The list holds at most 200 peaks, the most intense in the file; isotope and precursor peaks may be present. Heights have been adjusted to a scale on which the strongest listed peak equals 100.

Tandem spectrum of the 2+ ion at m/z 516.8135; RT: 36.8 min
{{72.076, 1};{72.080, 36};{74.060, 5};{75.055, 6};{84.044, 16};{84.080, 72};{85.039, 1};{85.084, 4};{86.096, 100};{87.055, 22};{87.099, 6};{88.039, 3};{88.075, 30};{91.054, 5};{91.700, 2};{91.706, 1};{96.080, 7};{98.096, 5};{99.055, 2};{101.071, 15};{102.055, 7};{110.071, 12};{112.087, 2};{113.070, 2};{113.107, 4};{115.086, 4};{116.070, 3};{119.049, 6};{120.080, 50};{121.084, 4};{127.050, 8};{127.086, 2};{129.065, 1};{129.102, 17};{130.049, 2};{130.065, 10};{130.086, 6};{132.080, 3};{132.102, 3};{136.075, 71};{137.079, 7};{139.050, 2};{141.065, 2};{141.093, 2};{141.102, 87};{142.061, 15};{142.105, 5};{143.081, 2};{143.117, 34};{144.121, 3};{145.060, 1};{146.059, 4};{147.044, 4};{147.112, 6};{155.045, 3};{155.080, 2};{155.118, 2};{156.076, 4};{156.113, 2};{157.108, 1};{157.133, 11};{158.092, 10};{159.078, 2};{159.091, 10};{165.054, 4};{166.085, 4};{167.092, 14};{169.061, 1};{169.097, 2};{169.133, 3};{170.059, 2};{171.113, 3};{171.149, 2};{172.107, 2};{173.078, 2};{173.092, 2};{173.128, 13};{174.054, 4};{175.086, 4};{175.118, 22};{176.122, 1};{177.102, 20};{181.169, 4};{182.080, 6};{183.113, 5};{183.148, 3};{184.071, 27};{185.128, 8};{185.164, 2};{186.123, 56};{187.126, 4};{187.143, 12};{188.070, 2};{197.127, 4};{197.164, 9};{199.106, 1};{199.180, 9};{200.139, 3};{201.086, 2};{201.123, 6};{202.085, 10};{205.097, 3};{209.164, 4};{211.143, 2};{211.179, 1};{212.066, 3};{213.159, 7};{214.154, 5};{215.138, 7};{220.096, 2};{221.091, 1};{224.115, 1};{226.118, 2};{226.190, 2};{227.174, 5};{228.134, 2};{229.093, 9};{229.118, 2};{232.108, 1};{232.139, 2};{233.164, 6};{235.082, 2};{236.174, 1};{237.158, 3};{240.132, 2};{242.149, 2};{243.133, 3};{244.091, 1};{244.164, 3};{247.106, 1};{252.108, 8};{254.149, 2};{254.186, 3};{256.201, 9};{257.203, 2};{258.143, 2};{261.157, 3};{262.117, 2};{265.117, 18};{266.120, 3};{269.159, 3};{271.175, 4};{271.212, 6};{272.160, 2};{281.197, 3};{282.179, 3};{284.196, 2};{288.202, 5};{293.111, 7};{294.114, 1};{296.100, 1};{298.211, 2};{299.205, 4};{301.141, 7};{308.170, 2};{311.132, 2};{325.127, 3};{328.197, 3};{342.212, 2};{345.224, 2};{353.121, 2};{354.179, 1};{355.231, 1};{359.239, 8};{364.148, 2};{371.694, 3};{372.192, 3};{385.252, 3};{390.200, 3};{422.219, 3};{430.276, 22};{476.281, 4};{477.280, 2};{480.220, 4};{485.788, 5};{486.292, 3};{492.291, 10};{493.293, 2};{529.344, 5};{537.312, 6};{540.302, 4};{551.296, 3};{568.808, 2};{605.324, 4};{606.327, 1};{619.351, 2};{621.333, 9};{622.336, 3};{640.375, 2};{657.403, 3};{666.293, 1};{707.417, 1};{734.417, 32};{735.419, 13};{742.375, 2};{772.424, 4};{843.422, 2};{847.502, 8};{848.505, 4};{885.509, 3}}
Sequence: K[Carbamidomethyl]ILEFLGR, 0.40 / [Carbamidomethyl]-KILEFLGR, 0.35 / [Carbamidomethyl]-KILEFIGR, 0.05 / [Carbamidomethyl]-KLLEFLGR, 0.05
Observed mass: 1031.612 Da
Interpreted peaks, assuming the first: Imm-L/I (86.096) | Imm-F (120.080) | y6 (734.417) | y1 (175.118) | Imm-E-18 (84.044) | y6 13C (735.419) | y1-17 (158.092) | y4 (492.291) | y5 (621.333) | y7 (847.502) | Imm-E (102.055) | Imm-L/I 13C (87.099) | a2 (271.212) | b2 (299.205) | y7 13C (848.505) | Imm-F 13C (121.084) | y5 13C (622.336) | int(LEF-18) (372.192) | b2-18 (281.197) | int(LEF) (390.200) | b2-17 (282.179) | y3-17 (328.197) | Imm-R-17 (112.087) | y3 (345.224) | y4 13C (493.293) | y2 (232.139) | y1 13C (176.122) | y1-18 (157.108)

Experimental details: Experimental condition: genotype: wild type. Proteolysis: trypsin. Fragment ions were generated by HCD.